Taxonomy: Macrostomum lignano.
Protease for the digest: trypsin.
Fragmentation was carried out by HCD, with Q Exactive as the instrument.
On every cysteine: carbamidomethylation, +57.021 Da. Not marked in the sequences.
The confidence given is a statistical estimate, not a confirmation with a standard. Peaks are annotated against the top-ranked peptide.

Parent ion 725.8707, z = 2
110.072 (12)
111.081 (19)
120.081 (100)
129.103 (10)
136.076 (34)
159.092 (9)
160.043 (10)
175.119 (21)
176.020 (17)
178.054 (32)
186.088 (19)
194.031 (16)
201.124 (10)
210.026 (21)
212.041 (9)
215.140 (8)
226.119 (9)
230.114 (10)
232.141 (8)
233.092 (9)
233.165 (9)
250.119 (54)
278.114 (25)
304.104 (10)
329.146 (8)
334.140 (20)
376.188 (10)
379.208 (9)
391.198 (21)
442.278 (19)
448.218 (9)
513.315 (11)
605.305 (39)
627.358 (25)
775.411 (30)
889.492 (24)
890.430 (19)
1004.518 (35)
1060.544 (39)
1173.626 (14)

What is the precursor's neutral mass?
By the relation M = (m/z − 1.00728) × 2, M is 1449.727 Da.

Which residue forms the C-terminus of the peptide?
R, that is, arginine.

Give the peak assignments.
m/z 120.081: imm F
m/z 136.076: imm Y
m/z 175.119: y1
m/z 232.141: y2
m/z 334.140: b3
m/z 376.188: int(DFL)
m/z 442.278: y4
m/z 448.218: int(YVNA)
m/z 513.315: y5
m/z 627.358: y6
m/z 889.492: y8
m/z 1004.518: y9

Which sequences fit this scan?
ADFLDYVNAPIGR
ID confidence: high, 99%
Close rivals: none close

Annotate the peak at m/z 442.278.
The identity of the m/z 442.278 peak is y4: the last 4 residues (PIGR), charge 1+.

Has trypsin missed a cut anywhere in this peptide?
None present.